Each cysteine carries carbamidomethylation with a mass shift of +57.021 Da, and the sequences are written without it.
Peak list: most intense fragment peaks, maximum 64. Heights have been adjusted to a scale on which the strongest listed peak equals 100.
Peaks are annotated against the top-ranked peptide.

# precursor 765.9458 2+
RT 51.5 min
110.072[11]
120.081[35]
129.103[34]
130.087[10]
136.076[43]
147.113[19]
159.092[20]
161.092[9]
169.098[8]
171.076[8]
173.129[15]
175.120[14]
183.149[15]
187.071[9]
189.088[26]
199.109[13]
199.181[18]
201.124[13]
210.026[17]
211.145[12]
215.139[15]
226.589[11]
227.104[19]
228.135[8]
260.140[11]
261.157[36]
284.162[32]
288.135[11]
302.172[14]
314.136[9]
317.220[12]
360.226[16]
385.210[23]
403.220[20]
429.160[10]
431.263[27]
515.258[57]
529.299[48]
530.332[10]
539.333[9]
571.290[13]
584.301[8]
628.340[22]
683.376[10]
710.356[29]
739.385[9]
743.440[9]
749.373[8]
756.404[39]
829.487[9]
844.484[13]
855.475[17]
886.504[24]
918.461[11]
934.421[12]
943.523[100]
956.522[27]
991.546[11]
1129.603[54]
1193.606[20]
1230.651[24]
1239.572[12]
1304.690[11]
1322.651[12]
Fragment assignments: 147.113 y1, 1304.690 y12, 943.523 b9, 129.103 y1-H2O, 130.087 y1-NH3, 199.181 a2
Suggested sequence: ILSTEAIQSIQSLK [0.55]
Measured neutral mass: 1529.877 Da
Probably mixed in: FKEEDGIDYAAVTVQLPGGER/3 at m/z 765.39, with 175.120 y1, 515.258 y5, 628.340 y6, 756.404 y7, 934.421 b8, 956.522 y9

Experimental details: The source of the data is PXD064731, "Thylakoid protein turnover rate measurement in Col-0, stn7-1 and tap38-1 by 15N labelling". Organism(s): Arabidopsis thaliana. Proteolysis was carried out with trypsin. Instrument and fragmentation method: Orbitrap Exploris 240, HCD.